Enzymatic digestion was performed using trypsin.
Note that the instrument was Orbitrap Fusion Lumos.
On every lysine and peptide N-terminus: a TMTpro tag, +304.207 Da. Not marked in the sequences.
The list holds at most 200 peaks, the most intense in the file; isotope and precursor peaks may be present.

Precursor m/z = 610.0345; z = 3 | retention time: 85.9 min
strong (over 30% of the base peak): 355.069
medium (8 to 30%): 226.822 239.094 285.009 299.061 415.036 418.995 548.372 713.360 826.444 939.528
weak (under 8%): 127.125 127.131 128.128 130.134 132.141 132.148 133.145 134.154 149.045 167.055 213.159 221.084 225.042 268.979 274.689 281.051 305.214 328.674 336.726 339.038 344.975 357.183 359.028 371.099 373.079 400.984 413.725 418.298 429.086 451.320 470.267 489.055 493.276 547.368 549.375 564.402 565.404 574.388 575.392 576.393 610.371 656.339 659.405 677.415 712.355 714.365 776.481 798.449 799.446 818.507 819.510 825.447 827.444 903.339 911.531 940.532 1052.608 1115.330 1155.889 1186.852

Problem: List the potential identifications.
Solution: GMYGLILVEPK
How sure: 99%

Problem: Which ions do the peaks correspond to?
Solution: b5+ (826.444) | y2+ (548.372) | b4+ (713.360) | b6+ (939.528) | y1+ (451.320) | b5+ isotope (827.444) | y3-H2O+ (659.405) | y2++ (274.689) | reporter ion (132.141) | a5+ (798.449) | reporter ion (127.131) | b6+ isotope (940.532) | reporter ion (130.134) | y2+ isotope (549.375) | y3+ (677.415) | reporter ion (127.125) | b4+ isotope (714.365) | y4+ (776.481) | reporter ion (128.128) | b2+ (493.276) | reporter ion (133.145) | b7+ (1052.608) | reporter ion (134.154) | reporter ion (132.148) | cleaved tag (305.214) | a6+ (911.531) | b3+ (656.339) | a5+ isotope (799.446)